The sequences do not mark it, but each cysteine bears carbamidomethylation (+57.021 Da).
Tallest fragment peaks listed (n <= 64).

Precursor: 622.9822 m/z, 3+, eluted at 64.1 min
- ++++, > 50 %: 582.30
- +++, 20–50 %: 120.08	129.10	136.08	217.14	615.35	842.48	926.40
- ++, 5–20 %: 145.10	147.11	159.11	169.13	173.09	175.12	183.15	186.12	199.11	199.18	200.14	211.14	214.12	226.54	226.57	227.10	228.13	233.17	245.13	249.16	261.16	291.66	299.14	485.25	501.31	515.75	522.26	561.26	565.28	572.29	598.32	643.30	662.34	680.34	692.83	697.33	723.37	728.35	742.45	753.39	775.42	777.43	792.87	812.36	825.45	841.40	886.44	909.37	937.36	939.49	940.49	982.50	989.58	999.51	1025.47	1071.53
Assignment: KTTGLNLNVNDDPFYR (confidence 99%)
Intensity explained: 48%
Stretches of unproven order: K1-L5, L7-N8, F14-Y15
Fragment annotation:
120.08 → immonium F
136.08 → immonium Y
175.12 → y1
186.12 → internal NV-CO
200.14 → internal LN-CO
214.12 → internal NV
228.13 → internal LN
291.66 → y4^2
485.25 → y3
501.31 → b5
565.28 → y4-NH3
582.30 → y4
598.32 → b6-NH3
615.35 → b6
697.33 → y5
812.36 → y6
825.45 → b8-NH3
842.48 → b8
909.37 → y7-NH3
926.40 → y7
1025.47 → y8

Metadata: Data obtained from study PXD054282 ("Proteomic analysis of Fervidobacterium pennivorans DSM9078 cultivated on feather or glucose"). The sample derives from Fervidobacterium pennivorans DSM 9078. The sample: strain: DSM 9078; genome: CP003260. Proteins were subjected to digestion with trypsin. The spectra were recorded on Orbitrap Exploris 480.